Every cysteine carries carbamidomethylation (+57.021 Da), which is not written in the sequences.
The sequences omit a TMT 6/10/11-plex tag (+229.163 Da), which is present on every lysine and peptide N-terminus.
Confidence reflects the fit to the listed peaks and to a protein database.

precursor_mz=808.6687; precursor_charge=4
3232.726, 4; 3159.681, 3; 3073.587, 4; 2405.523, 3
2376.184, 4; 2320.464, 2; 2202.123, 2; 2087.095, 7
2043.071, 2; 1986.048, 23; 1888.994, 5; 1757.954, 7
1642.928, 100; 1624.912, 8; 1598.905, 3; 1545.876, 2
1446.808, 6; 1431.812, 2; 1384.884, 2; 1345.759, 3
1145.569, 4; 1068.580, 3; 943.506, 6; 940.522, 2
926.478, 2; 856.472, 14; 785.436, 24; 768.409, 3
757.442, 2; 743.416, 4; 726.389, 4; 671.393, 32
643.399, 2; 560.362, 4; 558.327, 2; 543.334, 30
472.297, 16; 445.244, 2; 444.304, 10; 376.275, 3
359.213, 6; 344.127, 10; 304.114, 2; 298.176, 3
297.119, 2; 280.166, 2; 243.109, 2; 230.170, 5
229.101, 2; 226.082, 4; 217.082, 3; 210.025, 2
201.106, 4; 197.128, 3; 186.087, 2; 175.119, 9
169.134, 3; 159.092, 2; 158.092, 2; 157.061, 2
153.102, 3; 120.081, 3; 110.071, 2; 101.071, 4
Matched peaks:
| m/z | ion |
|---|---|
| 175.119 | y1 |
| 444.304 | y3 |
| 280.166 | y4^2 |
| 743.416 | y6 |
| 1345.759 | y11 |
| 1446.808 | y12 |
| 1545.876 | y13 |
| 1642.928 | y14 |
| 1757.954 | y15 |
| 1888.994 | y16 |
| 1986.048 | y17 |
| 2087.095 | y18 |
| 2202.123 | y19 |
| 359.213 | b1 |
| 472.297 | b2 |
| 543.334 | b3 |
| 671.393 | b4 |
| 785.436 | b5 |
| 856.472 | b6 |
| 943.506 | b7 |
| 1145.569 | b9 |
| 158.092 | y1-NH3 |
| 726.389 | y6-NH3 |
| 940.522 | y8-NH3 |
| 1068.580 | y9-NH3 |
| 1624.912 | y14-H2O |
| 768.409 | b5-NH3 |
| 926.478 | b7-NH3 |
| 643.399 | a4 |
| 757.442 | a5 |
| 169.134 | internal PV-CO |
| 186.087 | internal NA |
| 197.128 | internal PV |
| 201.106 | internal PM-CO |
| 217.082 | internal DT |
| 229.101 | internal PM |
| 243.109 | internal QN |
| 298.176 | internal PVT |
| 304.114 | internal SDT |
| 344.127 | internal PMD |
| 445.244 | internal PVTF |
| 558.327 | internal PVTFI |
| 101.071 | imm Q |
| 120.081 | imm F |
| 230.170 | cleaved tag |
Possible identities:
* ELAQNASSDTPMDPVTFIQTLPSDLRR (0.99)
Calculated monoisotopic mass: 3230.6444 Da
Error: +0.4 ppm
Matched intensity: 88%
Bonds covered: 20 of 26
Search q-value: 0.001
Protein: E3 ubiquitin-protein ligase HUWE1 (HUWE1, Q7Z6Z7)
Protein positions: 3045-3071
Taxon: Homo sapiens
Neutral mass: 3230.646 Da

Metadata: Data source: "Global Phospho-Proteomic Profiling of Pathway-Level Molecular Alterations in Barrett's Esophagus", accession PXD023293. The sample was taken from Homo sapiens. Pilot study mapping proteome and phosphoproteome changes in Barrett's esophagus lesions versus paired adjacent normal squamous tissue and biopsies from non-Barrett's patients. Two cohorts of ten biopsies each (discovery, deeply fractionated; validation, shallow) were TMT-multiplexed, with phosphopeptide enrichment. Conditions of this sample: material: esophageal biopsy; multiplexed: Barrett's esophagus, paired adjacent normal and non-Barrett's control biopsies. Peptides were produced with trypsin as the protease. Note that the instrument was Q Exactive HF-X. Where isotope peaks gave a fragment's charge, it was converted to its singly charged m/z.